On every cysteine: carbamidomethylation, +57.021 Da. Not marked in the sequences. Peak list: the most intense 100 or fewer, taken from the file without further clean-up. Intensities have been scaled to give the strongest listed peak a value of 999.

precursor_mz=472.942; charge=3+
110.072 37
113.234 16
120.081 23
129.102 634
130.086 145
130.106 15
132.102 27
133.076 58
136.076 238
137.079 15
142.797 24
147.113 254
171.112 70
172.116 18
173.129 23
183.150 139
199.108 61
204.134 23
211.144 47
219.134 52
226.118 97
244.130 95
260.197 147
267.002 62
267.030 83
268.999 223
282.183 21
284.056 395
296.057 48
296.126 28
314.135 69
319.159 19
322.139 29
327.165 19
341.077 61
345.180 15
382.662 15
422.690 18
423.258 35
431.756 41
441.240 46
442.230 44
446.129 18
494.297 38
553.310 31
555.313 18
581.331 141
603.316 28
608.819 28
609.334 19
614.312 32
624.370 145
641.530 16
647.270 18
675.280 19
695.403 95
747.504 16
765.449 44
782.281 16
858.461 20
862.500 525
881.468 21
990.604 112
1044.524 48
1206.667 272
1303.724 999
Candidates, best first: {"LPTDKPLASAYLK": "confident, 99%"}
Modifications: none
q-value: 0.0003
Measured neutral mass: 1415.804 Da
Order not fixed by the main ion series: P6-L7
Ion assignments:
mz,ion
129.102,y(1)-H2O
130.086,y(1)-NH3
130.106,y(1)-H2O isotope
136.076,imm(Y)
137.079,imm(Y) isotope
147.113,y(1)
171.112,internal PT-CO
172.116,internal PT-CO isotope
183.150,a(2)
199.108,internal PT
211.144,b(2)
244.130,internal DK
260.197,y(2)
282.183,internal PLA
296.126,internal PTD-H2O
314.135,internal PTD
322.139,internal SAY
423.258,y(3)
431.756,y(8)²⁺
442.230,internal PTDK
494.297,y(4)
553.310,y(10)²⁺
555.313,b(5)
581.331,y(5)
603.316,internal PLASAY
765.449,b(7)
862.500,y(8)
990.604,y(9)
1206.667,y(11)
1303.724,y(12)

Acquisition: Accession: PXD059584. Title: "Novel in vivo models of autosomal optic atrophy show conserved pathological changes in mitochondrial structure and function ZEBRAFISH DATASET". Organism: Danio rerio. Protease: trypsin. Instrument: Q Exactive. These are deconvoluted peaks, so an ion of higher charge, the precursor included, can appear at its 1+ m/z.